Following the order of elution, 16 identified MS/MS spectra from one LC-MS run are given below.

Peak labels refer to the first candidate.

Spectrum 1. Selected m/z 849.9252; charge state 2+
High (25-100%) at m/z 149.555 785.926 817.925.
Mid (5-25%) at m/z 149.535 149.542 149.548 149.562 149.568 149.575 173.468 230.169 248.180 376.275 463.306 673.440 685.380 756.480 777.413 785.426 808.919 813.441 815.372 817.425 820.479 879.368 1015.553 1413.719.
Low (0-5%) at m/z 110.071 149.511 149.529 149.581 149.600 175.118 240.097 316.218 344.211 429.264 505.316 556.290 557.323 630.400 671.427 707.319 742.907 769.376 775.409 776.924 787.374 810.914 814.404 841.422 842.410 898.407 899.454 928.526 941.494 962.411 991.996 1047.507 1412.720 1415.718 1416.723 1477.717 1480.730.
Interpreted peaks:
  376.275 y1 +K(+229.16)
  463.306 y2 +S
  673.440 y4 +PI
  820.479 y5 +M(+15.99)
  344.211 b1 +(+229.16)-N
  707.319 b4 +M(+15.99)ES
  879.368 b6 +GD
  756.480 y5-CH4SO
  928.526 y7-CH4SO
  1015.553 y8-CH4SO
  556.290 b3-CH4SO
  815.372 b6-CH4SO
  316.218 a1
  817.925 precursor-CH4SO 2+
  230.169 whole tag
Top candidate: (+229.16)-NM(+15.99)ESGDM(+15.99)PISK(+229.16), highly likely
Monoisotopic mass: 1697.8370 Da; Error: -0.7 ppm; Matched intensity: 34%; Protein's organism: Chaetomium thermophilum; Order taken from the database: M2-S4, G5-D6, P8-I9

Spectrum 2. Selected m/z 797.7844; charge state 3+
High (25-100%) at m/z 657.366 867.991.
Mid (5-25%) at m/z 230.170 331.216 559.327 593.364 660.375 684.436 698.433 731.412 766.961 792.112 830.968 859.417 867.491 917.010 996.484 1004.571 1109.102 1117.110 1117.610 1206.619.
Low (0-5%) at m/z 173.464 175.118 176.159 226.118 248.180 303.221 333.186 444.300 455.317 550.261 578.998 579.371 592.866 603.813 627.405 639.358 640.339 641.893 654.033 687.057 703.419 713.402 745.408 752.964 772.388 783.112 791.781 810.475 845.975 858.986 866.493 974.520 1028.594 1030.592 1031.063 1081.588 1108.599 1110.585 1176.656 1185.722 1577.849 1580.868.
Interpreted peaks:
  175.118 y1 +R
  333.186 y3 +AS
  657.366 y6 +PQV
  772.388 y7 +D
  859.417 y8 +S
  996.484 y9 +H
  1206.619 y11 +PI
  603.813 y11 2+
  830.968 y13 2+ +PK(+229.16)
  866.493 y14 2+ +A
  917.010 y15 2+ +T
  974.520 y16 2+ +D
  1031.063 y17 2+ +I
  331.216 b1 +(+229.16)-T
  444.300 b2 +I
  559.327 b3 +D
  660.375 b4 +T
  731.412 b5 +A
  1185.722 b7 +PK(+229.16)
  593.364 b7 2+
  641.893 b8 2+ +P
  698.433 b9 2+ +I
  766.961 b10 2+ +H
  810.475 b11 2+ +S
  867.991 b12 2+ +D
  639.358 y6-H2O
  640.339 y6-NH3
  713.402 b5-H2O
  858.986 b12-H2O 2+
  303.221 a1
  703.419 a5
  791.781 precursor-H2O 3+
  792.112 precursor-NH3 3+
  226.118 int(PQ)
  455.317 int(PK(+229.16))
  550.261 int(PIHSD)
  627.405 int(TAPK(+229.16))
  230.170 whole tag
Top candidate: (+229.16)-TIDTAPK(+229.16)PIHSDPQVASR, almost certain
Monoisotopic mass: 2390.3324 Da; Error: -0.4 ppm; Matched intensity: 78%; Protein's organism: Chaetomium thermophilum; Order taken from the database: P6-K7, P13-V15, A16-S17

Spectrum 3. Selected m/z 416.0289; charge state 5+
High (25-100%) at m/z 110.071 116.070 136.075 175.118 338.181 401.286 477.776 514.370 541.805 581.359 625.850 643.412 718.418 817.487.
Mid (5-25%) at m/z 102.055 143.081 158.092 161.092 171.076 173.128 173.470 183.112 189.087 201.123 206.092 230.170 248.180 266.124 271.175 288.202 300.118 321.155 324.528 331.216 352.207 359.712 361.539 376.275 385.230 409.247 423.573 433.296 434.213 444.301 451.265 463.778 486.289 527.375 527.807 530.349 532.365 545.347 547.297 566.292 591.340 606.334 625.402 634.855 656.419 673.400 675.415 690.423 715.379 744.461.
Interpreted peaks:
  175.118 y1 +R
  338.181 y2 +Y
  451.265 y3 +I
  566.292 y4 +D
  331.216 b1 +(+229.16)-T
  444.301 b2 +I
  581.359 b3 +H
  718.418 b4 +H
  359.712 b4 2+
  817.487 b5 +V
  409.247 b5 2+
  477.776 b6 2+ +H
  541.805 b7 2+ +Q
  361.539 b7 3+
  591.340 b8 2+ +V
  634.855 b9 2+ +S
  423.573 b9 3+
  158.092 y1-NH3
  321.155 y2-NH3
  625.850 b9-H2O 2+
  690.423 a4
  173.128 int(SL-CO)
  183.112 int(SL-H2O)
  201.123 int(SL)
  266.124 int(HQ)
  102.055 imm. E
  110.071 imm. H
  136.075 imm. Y
  230.170 whole tag
Top candidate: (+229.16)-TIHHVHQVSLEDIYR, almost certain
Monoisotopic mass: 2075.1115 Da; Error: -1.6 ppm; Matched intensity: 56%; Protein's organism: Chaetomium thermophilum; Order taken from the database: L10-E11

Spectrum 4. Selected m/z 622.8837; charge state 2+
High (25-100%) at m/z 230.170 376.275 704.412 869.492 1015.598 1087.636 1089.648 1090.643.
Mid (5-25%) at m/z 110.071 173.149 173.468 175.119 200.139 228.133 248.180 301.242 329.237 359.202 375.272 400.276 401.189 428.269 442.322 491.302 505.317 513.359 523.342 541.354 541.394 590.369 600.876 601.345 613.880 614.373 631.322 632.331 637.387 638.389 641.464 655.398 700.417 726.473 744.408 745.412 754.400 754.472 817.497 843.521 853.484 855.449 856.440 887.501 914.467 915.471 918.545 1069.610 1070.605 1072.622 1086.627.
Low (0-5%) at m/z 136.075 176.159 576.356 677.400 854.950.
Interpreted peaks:
  376.275 y1 +K(+229.16)
  491.302 y2 +D
  590.369 y3 +V
  704.412 y4 +N
  817.497 y5 +I
  918.545 y6 +T
  428.269 b2 +(+229.16)-PT
  541.354 b3 +I
  655.398 b4 +N
  869.492 b6 +VD
  523.342 b3-H2O
  637.387 b4-H2O
  400.276 a2
  513.359 a3
  613.880 precursor-H2O 2+
  614.373 precursor-NH3 2+
  230.170 whole tag
Top candidate: (+229.16)-PTINVDK(+229.16), almost certain
Monoisotopic mass: 1243.7542 Da; Error: -1.1 ppm; Matched intensity: 39%; Protein's organism: Chaetomium thermophilum; Order taken from the database: none

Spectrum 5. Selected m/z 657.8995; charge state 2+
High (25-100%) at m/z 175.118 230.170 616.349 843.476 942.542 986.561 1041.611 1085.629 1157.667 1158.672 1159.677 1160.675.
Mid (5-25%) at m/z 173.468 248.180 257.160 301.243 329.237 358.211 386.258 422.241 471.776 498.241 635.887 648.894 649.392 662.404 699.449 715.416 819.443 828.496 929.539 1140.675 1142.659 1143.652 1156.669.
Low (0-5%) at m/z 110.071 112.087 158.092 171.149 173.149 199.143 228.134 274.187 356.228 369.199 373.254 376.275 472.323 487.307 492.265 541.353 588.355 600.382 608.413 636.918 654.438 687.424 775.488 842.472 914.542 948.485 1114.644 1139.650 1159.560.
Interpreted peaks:
  175.118 y1 +R
  274.187 y2 +V
  373.254 y3 +V
  472.323 y4 +V
  600.382 y5 +Q
  699.449 y6 +V
  828.496 y7 +E
  929.539 y8 +T
  986.561 y9 +G
  329.237 b1 +(+229.16)-V
  386.258 b2 +G
  487.307 b3 +T
  616.349 b4 +E
  715.416 b5 +V
  843.476 b6 +Q
  942.542 b7 +V
  1041.611 b8 +V
  1140.675 b9 +V
  158.092 y1-NH3
  257.160 y2-NH3
  356.228 y3-NH3
  301.243 a1
  588.355 a4
  687.424 a5
  648.894 precursor-H2O 2+
  649.392 precursor-NH3 2+
  171.149 int(VV-CO)
  199.143 int(VV)
  228.134 int(VQ)
  112.087 imm. R-NH3
  230.170 whole tag
Top candidate: (+229.16)-VGTEVQVVVR, almost certain
Monoisotopic mass: 1313.7870 Da; Error: -1.9 ppm; Matched intensity: 52%; Protein's organism: Chaetomium thermophilum; Order taken from the database: none
Probable second peptide in the scan: (+229.16)-FDLVDEHGR (2+, m/z 658.84): y3 369.199, b2 492.265, y4 498.241, b5 819.443, b6 948.485

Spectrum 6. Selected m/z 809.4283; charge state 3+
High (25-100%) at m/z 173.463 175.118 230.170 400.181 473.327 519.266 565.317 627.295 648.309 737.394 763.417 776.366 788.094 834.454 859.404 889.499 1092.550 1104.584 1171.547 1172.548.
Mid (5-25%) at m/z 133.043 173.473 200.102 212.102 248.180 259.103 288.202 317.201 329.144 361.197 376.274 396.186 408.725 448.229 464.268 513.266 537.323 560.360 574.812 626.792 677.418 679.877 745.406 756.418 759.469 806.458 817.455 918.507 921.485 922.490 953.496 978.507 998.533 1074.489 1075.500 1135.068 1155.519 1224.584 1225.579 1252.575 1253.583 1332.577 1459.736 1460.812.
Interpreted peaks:
  376.274 y1 +K(+229.16)
  953.496 y6
  574.812 b6 2+
  679.877 b8 2+ +PI
  737.394 b9 2+ +D
  677.418 y4-CH4SO
  889.499 y6-CH4SO
  788.094 precursor-CH4SO 3+
  230.170 whole tag
Top candidate: (+229.16)-EK(+229.16)SEESPIDPDAM(+15.99)FK(+229.16), highly likely
Monoisotopic mass: 2425.2655 Da; Error: -1.0 ppm; Matched intensity: 15%; Protein's organism: Chaetomium thermophilum; Order taken from the database: E1-S6, P7-I8, P10-F14

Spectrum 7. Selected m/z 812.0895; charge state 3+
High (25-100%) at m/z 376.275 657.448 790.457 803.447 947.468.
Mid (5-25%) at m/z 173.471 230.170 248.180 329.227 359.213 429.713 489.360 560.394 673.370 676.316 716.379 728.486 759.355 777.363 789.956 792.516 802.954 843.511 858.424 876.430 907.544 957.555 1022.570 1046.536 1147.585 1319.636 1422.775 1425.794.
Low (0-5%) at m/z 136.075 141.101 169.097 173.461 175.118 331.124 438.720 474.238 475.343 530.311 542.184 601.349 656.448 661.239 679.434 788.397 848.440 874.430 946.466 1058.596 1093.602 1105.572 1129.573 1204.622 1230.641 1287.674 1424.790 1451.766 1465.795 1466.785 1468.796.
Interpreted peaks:
  376.275 y1 +K(+229.16)
  489.360 y2 +L
  560.394 y3 +A
  657.448 y4 +P
  329.227 y4 2+
  728.486 y5 +A
  843.511 y6 +D
  957.555 y7 +N
  1058.596 y8 +T
  1230.641 y10 +DG
  1287.674 y11 +G
  359.213 b1 +(+229.16)-E
  676.316 b4 +MGE
  777.363 b5 +T
  876.430 b6 +V
  947.468 b7 +A
  1046.536 b8 +V
  1147.585 b9 +T
  1319.636 b11 +GD
  759.355 b5-H2O
  858.424 b6-H2O
  1129.573 b9-H2O
  848.440 a6
  141.101 int(AP-CO)
  169.097 int(AP)
  331.124 int(TND)
  230.170 whole tag
Top candidate: (+229.16)-EMGETVAVTGDGTNDAPALK(+229.16), almost certain
Monoisotopic mass: 2433.2463 Da; Error: +0.2 ppm; Matched intensity: 50%; Protein's organism: Chaetomium thermophilum; Order taken from the database: M2-E4

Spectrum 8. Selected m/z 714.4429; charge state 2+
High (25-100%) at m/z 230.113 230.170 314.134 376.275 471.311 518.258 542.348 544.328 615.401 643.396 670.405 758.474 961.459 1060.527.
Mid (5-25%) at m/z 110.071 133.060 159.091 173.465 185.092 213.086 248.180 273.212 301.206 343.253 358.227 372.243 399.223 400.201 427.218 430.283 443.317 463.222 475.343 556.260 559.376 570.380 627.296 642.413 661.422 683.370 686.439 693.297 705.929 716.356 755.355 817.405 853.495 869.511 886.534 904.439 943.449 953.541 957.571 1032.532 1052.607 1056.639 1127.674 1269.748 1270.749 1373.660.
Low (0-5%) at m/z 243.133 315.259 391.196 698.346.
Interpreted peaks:
  376.275 y1 +K(+229.16)
  475.343 y2 +V
  661.422 y3 +W
  758.474 y4 +P
  886.534 y5 +Q
  957.571 y6 +A
  1056.639 y7 +V
  1127.674 y8 +A
  301.206 b1 +(+229.16)-A
  372.243 b2 +A
  471.311 b3 +V
  542.348 b4 +A
  670.405 b5 +Q
  953.541 b7 +PW
  1052.607 b8 +V
  869.511 y5-NH3
  273.212 a1
  443.317 a3
  642.413 a5
  705.929 precursor-NH3 2+
  159.091 imm. W
  230.170 whole tag
Top candidate: (+229.16)-AAVAQPWVK(+229.16), almost certain
Monoisotopic mass: 1426.8702 Da; Error: +0.7 ppm; Matched intensity: 37%; Protein's organism: Chaetomium thermophilum; Order taken from the database: none

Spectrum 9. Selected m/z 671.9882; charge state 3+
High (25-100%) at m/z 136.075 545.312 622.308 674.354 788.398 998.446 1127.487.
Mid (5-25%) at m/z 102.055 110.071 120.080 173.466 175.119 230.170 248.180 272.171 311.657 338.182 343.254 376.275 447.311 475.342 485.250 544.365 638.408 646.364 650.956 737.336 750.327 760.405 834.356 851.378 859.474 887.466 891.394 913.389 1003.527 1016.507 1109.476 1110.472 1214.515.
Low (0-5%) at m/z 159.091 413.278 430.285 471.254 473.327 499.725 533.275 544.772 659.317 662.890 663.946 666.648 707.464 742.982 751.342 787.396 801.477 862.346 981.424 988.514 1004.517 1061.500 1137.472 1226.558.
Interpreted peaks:
  175.119 y1 +R
  338.182 y2 +Y
  485.250 y3 +F
  622.308 y4 +H
  311.657 y4 2+
  737.336 y5 +D
  851.378 y6 +N
  998.446 y7 +F
  499.725 y7 2+
  1127.487 y8 +E
  1226.558 y9 +V
  343.254 b1 +(+229.16)-L
  430.285 b2 +S
  545.312 b3 +D
  674.354 b4 +E
  788.398 b5 +N
  887.466 b6 +V
  1016.507 b7 +E
  834.356 y6-NH3
  981.424 y7-NH3
  1109.476 y8-H2O
  646.364 a4
  760.405 a5
  859.474 a6
  988.514 a7
  102.055 imm. E
  110.071 imm. H
  120.080 imm. F
  136.075 imm. Y
  230.170 whole tag
  1110.472 y8-H2O isotope
Top candidate: (+229.16)-LSDENVEFNDHFYR, almost certain
Monoisotopic mass: 2012.9431 Da; Error: -0.2 ppm; Matched intensity: 73%; Protein's organism: Chaetomium thermophilum; Order taken from the database: none

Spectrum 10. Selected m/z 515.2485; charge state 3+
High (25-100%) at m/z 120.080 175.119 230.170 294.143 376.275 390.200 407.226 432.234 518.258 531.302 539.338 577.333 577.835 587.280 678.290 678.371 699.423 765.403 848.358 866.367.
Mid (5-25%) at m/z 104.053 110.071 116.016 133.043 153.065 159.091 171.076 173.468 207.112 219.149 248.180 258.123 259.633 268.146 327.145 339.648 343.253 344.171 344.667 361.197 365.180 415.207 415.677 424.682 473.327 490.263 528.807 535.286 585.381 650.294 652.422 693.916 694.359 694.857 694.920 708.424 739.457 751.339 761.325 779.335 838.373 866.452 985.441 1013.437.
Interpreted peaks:
  175.119 y1 +R
  361.197 y2 +W
  432.234 y3 +A
  531.302 y4 +V
  678.371 y5 +F
  765.403 y6 +S
  866.452 y7 +T
  390.200 b1 +(+229.16)-C(+57.02)
  518.258 b2 +Q
  678.290 b3 +C(+57.02)
  779.335 b4 +T
  866.367 b5 +S
  1013.437 b6 +F
  344.171 y2-NH3
  415.207 y3-NH3
  761.325 b4-H2O
  848.358 b5-H2O
  490.263 a2
  650.294 a3
  751.339 a4
  838.373 a5
  985.441 a6
  258.123 int(AW)
  120.080 imm. F
  133.043 imm. C(cam)
  159.091 imm. W
  230.170 whole tag
Top candidate: (+229.16)-C(+57.02)QC(+57.02)TSFVAWR, almost certain
Monoisotopic mass: 1542.7274 Da; Error: -2.4 ppm; Matched intensity: 61%; Protein's organism: Chaetomium thermophilum; Order taken from the database: none

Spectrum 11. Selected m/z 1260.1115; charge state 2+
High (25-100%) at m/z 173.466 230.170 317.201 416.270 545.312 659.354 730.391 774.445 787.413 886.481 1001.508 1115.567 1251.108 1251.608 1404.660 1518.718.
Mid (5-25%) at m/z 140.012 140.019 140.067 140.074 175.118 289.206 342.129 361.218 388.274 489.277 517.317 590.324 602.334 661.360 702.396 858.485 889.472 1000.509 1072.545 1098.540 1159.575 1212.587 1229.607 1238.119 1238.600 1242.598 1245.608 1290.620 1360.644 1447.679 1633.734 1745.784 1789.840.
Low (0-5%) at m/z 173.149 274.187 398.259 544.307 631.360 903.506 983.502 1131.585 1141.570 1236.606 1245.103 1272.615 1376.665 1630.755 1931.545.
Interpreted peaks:
  175.118 y1 +R
  274.187 y2 +V
  361.218 y3 +S
  489.277 y4 +Q
  590.324 y5 +T
  661.360 y6 +A
  774.445 y7 +L
  889.472 y8 +D
  1115.567 y10 +PE
  1229.607 y11 +N
  1360.644 y12 +M
  1447.679 y13 +S
  1518.718 y14 +A
  1633.734 y15 +D
  1789.840 y17 +GV
  317.201 b1 +(+229.16)-S
  416.270 b2 +V
  545.312 b3 +E
  602.334 b4 +G
  659.354 b5 +G
  730.391 b6 +A
  787.413 b7 +G
  886.481 b8 +V
  1001.508 b9 +D
  1072.545 b10 +A
  1159.575 b11 +S
  1290.620 b12 +M
  1404.660 b13 +N
  1630.755 b15 +PE
  1745.784 b16 +D
  1000.509 y9-H2O
  1098.540 y10-NH3
  1212.587 y11-NH3
  398.259 b2-H2O
  983.502 b9-H2O
  1141.570 b11-H2O
  1272.615 b12-H2O
  289.206 a1
  388.274 a2
  517.317 a3
  631.360 a5
  702.396 a6
  858.485 a8
  1131.585 a11
  1376.665 a13
  1251.108 precursor-H2O 2+
  1251.608 precursor-NH3 2+
  342.129 int(PED)
  230.170 whole tag
Top candidate: (+229.16)-SVEGGAGVDASMNPEDLATQSVR, almost certain
Monoisotopic mass: 2518.2172 Da; Error: -3.5 ppm; Matched intensity: 89%; Protein's organism: Chaetomium thermophilum; Order taken from the database: P14-E15

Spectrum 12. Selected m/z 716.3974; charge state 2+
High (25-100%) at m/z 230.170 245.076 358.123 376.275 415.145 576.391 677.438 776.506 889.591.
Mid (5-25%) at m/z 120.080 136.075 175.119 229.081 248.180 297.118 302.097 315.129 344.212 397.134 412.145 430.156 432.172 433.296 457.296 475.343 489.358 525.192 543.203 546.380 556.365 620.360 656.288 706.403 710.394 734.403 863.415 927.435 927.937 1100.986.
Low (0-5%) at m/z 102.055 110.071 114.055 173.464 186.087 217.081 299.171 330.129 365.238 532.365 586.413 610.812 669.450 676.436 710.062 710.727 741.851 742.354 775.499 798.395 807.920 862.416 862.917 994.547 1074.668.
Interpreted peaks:
  376.275 y1 +K(+229.16)
  489.358 y2 +I
  576.391 y3 +S
  677.438 y4 +T
  776.506 y5 +V
  889.591 y6 +L
  1074.668 y8 +GQ
  114.055 b1 +(+42.01)-A
  229.081 b2 +D
  358.123 b3 +E
  415.145 b4 +G
  543.203 b5 +Q
  656.288 b6 +L
  397.134 b4-H2O
  525.192 b5-H2O
  330.129 a3
  186.087 int(GQ)
  217.081 int(DE-CO)
  245.076 int(DE)
  297.118 int(EGQ-H2O)
  299.171 int(GQL)
  302.097 int(DEG)
  315.129 int(EGQ)
  430.156 int(DEGQ)
  102.055 imm. E
  230.170 whole tag
Top candidate: (+42.01)-ADEGQLVTSIK(+229.16), almost certain
Monoisotopic mass: 1430.7820 Da; Error: -1.2 ppm; Matched intensity: 72%; Protein's organism: Chaetomium thermophilum; Order taken from the database: none

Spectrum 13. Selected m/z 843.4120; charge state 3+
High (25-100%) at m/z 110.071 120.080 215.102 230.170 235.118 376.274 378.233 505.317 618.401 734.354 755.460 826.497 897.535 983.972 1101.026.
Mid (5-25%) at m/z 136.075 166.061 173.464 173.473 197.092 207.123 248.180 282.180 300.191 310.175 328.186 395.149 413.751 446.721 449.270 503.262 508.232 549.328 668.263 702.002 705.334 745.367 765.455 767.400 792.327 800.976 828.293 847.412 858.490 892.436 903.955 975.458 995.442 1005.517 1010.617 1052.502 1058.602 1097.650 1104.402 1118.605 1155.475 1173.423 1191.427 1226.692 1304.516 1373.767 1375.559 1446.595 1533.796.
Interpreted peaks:
  376.274 y1 +K(+229.16)
  505.317 y2 +E
  618.401 y3 +L
  755.460 y4 +H
  378.233 y4 2+
  826.497 y5 +A
  413.751 y5 2+
  897.535 y6 +A
  449.270 y6 2+
  1010.617 y7 +L
  1097.650 y8 +S
  549.328 y8 2+
  1226.692 y9 +E
  1373.767 y10 +F
  1533.796 y11 +C(+57.02)
  767.400 y11 2+
  847.412 y12 2+ +C(+57.02)
  903.955 y13 2+ +L
  983.972 y14 2+ +C(+57.02)
  1052.502 y15 2+ +H
  1101.026 y16 2+ +P
  734.354 y16 3+
  215.102 b2 +(+42.01)-AT
  328.186 b3 +I
  995.442 b8
  1155.475 b9 +C(+57.02)
  975.458 y14-NH3 2+
  197.092 b2-H2O
  310.175 b3-H2O
  300.191 a3
  207.123 int(PH-CO)
  235.118 int(PH)
  395.149 int(PHC(+57.02))
  508.232 int(IPHC(+57.02))
  668.263 int(PHC(+57.02)LC(+57.02))
  828.293 int(PHC(+57.02)LC(+57.02)C(+57.02))
  110.071 imm. H
  120.080 imm. F
  230.170 whole tag
Top candidate: (+42.01)-ATIPHC(+57.02)LC(+57.02)C(+57.02)FESLAAHLEK(+229.16), almost certain
Monoisotopic mass: 2527.2225 Da; Error: -3.3 ppm; Matched intensity: 78%; Protein's organism: Chaetomium thermophilum; Order taken from the database: A1-T2

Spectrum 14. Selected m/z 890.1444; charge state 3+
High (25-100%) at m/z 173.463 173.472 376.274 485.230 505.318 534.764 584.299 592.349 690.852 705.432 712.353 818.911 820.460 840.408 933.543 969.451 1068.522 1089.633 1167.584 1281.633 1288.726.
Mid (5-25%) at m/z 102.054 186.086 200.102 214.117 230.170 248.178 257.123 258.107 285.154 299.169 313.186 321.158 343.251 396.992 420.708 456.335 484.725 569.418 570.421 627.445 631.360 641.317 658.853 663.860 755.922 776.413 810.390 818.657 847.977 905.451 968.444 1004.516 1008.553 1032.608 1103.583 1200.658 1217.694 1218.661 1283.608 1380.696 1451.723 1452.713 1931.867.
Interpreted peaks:
  376.274 y1 +K(+229.16)
  505.318 y2 +E
  592.349 y3 +S
  705.432 y4 +I
  820.460 y5 +D
  933.543 y6 +L
  1032.608 y7 +V
  1089.633 y8 +G
  1217.694 y9 +Q
  1288.726 y10 +A
  641.317 b3 +(+229.16)-M(+15.99)TY
  712.353 b4 +A
  840.408 b5 +Q
  969.451 b6 +E
  1068.522 b7 +V
  1167.584 b8 +V
  1281.633 b9 +N
  1380.696 b10 +V
  1200.658 y9-NH3
  776.413 b5-CH4SO
  905.451 b6-CH4SO
  1004.516 b7-CH4SO
  186.086 int(QG)
  200.102 int(AQ)
  214.117 int(VN)
  257.123 int(AQG)
  258.107 int(QE)
  285.154 int(NVA)
  299.169 int(VAQ)
  313.186 int(VVN)
  102.054 imm. E
  230.170 whole tag
Top candidate: (+229.16)-M(+15.99)TYAQEVVNVAQGVLDISEK(+229.16), almost certain
Monoisotopic mass: 2667.4195 Da; Error: -3.0 ppm; Matched intensity: 64%; Protein's organism: Chaetomium thermophilum; Order taken from the database: M1-Y3

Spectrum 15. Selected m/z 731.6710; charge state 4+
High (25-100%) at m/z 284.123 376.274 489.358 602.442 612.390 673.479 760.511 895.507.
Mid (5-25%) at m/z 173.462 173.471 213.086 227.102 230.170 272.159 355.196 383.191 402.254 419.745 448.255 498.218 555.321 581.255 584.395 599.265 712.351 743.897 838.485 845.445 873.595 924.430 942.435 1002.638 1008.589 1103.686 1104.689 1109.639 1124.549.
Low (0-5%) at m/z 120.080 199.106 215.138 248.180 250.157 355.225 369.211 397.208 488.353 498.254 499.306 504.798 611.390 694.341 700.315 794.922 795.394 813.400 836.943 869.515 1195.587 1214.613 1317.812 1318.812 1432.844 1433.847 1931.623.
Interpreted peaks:
  376.274 y1 +K(+229.16)
  489.358 y2 +I
  602.442 y3 +I
  673.479 y4 +A
  760.511 y5 +S
  873.595 y6 +L
  1002.638 y7 +E
  1103.686 y8 +T
  1317.812 y10 +TL
  1432.844 y11 +D
  402.254 b2 +(+229.16)-TA
  499.306 b3 +P
  612.390 b4 +L
  838.485 b6 +PE
  895.507 b7 +G
  1008.589 b8 +L
  1109.639 b9 +T
  584.395 a4
  199.106 int(TP)
  213.086 int(PD)
  215.138 int(LT)
  227.102 int(PE)
  272.159 int(GLT)
  284.123 int(PEG)
  369.211 int(GLTP)
  383.191 int(PDAV)
  397.208 int(LPEG)
  498.218 int(PDAVD)
  498.254 int(PEGLT)
  599.265 int(PDAVDT)
  230.170 whole tag
  1104.689 y8 isotope
  1318.812 y10 isotope
  1433.847 y11 isotope
Top candidate: (+229.16)-TAPLPEGLTPDAVDTLTELSAIIK(+229.16), almost certain
Monoisotopic mass: 2922.6571 Da; Error: -0.8 ppm; Matched intensity: 78%; Protein's organism: Chaetomium thermophilum; Order taken from the database: T1-A2, P5-E6, P10-V13, T15-L16

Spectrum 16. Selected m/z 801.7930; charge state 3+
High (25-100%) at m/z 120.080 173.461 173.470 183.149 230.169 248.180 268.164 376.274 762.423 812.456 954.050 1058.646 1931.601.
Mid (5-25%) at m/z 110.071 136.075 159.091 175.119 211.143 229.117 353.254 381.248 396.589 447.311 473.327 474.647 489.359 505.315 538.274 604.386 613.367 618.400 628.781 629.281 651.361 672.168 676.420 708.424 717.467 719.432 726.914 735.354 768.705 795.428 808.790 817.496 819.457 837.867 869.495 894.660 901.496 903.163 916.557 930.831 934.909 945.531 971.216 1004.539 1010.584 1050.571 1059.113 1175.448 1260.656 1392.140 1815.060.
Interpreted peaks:
  376.274 y1 +K(+229.16)
  489.359 y2 +L
  618.400 y3 +E
  717.467 y4 +V
  1058.646 y7 +PML
  812.456 y13 2+
  954.050 y16 2+ +GLL
  1010.584 y17 2+ +L
  1059.113 y18 2+ +P
  945.531 y16-NH3 2+
  268.164 int(PLG)
  381.248 int(LPLG)
  110.071 imm. H
  230.169 whole tag
Top candidate: (+42.01)-MLPLGLLTAAQGHPMLVELK(+229.16), highly likely
Monoisotopic mass: 2402.3632 Da; Error: -2.5 ppm; Matched intensity: 33%; Protein's organism: Chaetomium thermophilum; Order taken from the database: M1-L2, G5-L7, T8-H13, P14-L16

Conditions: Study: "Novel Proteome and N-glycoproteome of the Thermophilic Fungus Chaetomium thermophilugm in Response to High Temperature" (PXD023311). The sample under study is from Thermochaetoides thermophila. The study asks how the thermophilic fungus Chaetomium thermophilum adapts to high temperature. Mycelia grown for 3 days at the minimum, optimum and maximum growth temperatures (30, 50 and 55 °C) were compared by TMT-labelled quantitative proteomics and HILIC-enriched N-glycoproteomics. Sample conditions: strain: CGMCC 3.17990; material: mycelium; medium: CCM medium; time: 3 days growth; temperature: 30, 50 and 55 °C mixed in one TMT set; fraction: 6. The peptides come from proteins digested with trypsin. Precursors were fragmented using HCD; instrument: Q Exactive Plus.